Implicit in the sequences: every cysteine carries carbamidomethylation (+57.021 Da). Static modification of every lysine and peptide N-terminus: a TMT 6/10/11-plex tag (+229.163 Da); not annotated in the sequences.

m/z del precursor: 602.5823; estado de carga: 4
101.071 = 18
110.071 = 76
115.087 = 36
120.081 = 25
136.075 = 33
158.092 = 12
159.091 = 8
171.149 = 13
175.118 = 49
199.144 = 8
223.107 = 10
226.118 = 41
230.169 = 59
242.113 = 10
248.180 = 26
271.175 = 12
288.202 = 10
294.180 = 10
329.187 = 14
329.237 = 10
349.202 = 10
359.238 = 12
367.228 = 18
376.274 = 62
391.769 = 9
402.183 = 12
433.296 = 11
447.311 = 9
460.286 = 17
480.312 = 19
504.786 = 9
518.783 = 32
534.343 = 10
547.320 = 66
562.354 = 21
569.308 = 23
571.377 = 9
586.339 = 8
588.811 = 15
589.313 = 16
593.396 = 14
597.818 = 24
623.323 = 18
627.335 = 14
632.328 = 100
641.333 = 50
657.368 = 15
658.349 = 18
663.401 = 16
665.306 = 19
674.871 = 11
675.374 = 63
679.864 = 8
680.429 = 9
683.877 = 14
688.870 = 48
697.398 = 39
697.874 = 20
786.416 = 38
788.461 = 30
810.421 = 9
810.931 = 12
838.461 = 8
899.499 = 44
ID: VQQ[Deamidated]AELHTGSLPQIQSTALR, about even / VQ[Deamidated]QAELHTGSLPQIQSTALR, about even
Protein's organism: Mus musculus
Assignments under the best match: y1 175.118, y2 288.202, y3 359.238, y4 460.286, y5 547.320, y6 675.374, y7 788.461, b1 329.237, b3 586.339, b5 786.416, b6 899.499, b7(2+) 518.783, b8(2+) 569.308, b9(2+) 597.818, b10(2+) 641.333, b11(2+) 697.874, y1-NH3 158.092, y2-NH3 271.175, y6-NH3 658.349, y6-H2O(2+) 329.187, b9-H2O(2+) 588.811, b10-H2O(2+) 632.328, b11-H2O(2+) 688.870, internal PQ 226.118, Q immonium 101.071, H immonium 110.071, intact tag 230.169, b9-H2O(2+) 13C 589.313

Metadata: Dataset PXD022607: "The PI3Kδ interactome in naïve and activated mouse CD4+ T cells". Sample origin: Mus musculus. Recorded for this sample: material: CD4+ T cell blasts; extract: streptavidin affinity purification; mixed: p110δ-AviTag vs control pull-down, unstimulated vs TCR-stimulated. Peptides were generated by digestion with trypsin. Instrument: Q Exactive Plus, HCD.